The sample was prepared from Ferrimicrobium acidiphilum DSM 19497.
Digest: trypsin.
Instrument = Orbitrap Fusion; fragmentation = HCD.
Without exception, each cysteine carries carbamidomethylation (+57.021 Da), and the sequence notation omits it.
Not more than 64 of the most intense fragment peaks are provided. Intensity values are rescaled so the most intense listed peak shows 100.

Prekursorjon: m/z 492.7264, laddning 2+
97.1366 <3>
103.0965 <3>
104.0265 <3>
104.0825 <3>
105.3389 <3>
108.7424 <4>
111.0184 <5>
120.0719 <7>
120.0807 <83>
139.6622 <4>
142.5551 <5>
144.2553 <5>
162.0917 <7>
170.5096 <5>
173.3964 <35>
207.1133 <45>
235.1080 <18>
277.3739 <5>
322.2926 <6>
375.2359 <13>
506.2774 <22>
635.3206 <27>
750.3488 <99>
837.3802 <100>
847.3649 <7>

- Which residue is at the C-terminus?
  R (arginine).

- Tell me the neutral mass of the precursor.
  The neutral mass is 983.438 Da, from (m/z − 1.00728) × 2.

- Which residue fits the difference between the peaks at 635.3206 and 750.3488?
  Gap: 115.0282 | Match: aspartate (D) | Residue mass: 115.0269

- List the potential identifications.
  1) FSDEMLSR (prob. 99%)

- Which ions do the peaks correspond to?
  [(375.24, "y3"), (506.28, "y4"), (635.32, "y5"), (750.35, "y6"), (837.38, "y7"), (235.11, "b2"), (207.11, "a2"), (120.08, "Imm-F")]

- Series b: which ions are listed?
  b2.